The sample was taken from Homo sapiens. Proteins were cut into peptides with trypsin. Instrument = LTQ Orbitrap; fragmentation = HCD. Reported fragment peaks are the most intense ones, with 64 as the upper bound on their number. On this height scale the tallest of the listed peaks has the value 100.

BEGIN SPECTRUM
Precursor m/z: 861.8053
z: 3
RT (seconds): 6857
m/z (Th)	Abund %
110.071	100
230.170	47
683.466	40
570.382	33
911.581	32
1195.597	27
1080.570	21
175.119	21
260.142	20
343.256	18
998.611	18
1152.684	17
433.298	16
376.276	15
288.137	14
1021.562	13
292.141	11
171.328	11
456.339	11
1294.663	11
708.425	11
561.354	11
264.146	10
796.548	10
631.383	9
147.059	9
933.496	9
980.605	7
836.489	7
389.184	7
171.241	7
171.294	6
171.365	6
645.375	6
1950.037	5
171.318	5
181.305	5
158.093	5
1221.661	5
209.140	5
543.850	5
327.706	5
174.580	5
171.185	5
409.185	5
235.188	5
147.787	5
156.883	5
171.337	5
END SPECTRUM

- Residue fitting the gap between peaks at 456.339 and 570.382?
  Difference 114.043, in line with asparagine (N) (residue mass 114.043).

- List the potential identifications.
  [+229.1629]-LINLIDSPGHVDFSSEVTAALR
Estimated probability: 99%

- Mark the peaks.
  110.071 = Imm-H | 158.093 = y1-NH3+ | 175.119 = y1+ | 230.170 = intact tag | 292.141 = PGH internal | 343.256 = b1+ | 409.185 = GHVD internal | 456.339 = b2+ | 570.382 = b3+ | 645.375 = b10++ | 683.466 = b4+ | 796.548 = b5+ | 911.581 = b6+ | 933.496 = y9+ | 980.605 = b7-H2O+ | 998.611 = b7+ | 1080.570 = y10+ | 1152.684 = b9+ | 1195.597 = y11+ | 1294.663 = y12+

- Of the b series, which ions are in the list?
  b1, b2, b3, b4, b5, b6, b7, b9 and b10.